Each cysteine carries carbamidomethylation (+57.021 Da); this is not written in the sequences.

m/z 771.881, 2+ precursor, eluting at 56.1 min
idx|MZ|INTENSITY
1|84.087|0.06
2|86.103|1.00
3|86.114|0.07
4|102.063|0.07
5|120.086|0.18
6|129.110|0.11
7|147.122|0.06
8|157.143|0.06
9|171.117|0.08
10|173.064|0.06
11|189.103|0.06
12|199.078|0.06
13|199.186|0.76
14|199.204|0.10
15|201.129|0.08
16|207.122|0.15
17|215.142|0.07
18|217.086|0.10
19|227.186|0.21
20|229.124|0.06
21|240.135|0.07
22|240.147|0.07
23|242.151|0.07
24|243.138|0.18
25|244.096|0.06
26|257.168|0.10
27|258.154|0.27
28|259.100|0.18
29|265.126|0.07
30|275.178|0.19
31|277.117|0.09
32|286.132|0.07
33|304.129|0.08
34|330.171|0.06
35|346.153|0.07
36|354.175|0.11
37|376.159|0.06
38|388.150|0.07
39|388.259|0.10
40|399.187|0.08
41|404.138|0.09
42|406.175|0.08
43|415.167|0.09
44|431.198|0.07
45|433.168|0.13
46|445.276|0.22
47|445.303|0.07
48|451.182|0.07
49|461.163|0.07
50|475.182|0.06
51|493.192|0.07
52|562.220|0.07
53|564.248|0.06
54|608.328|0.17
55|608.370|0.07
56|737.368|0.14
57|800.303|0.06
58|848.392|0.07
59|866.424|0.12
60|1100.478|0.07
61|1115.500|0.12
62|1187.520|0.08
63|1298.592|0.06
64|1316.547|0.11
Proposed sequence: IIESSFEEYGLQK
Probability correct: 99%
Mods: none
Formula: C70H107N15O24
Matched intensity: 31%
Bonds covered: 7 of 12
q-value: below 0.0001
Protein match: Arginine--tRNA ligase (argS, A0ABD7CB66)
Protein's organism: Helicobacter pylori
Order not shown by the fragments: I1-E3, S4-F6, Q12-K13
Peaks accounted for: 199.19: a2; 258.15: y2-NH3; 275.18: y2; 330.17: int IES; 388.26: y3; 445.28: y4; 451.18: int ESSF; 493.19: int SFEE; 608.33: y5; 737.37: y6; 848.39: y7-H2O; 866.42: y7; 1187.52: y10; 1298.59: y11-H2O

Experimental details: The sample: organism: Helicobacter pylori. Digestion was done with trypsin.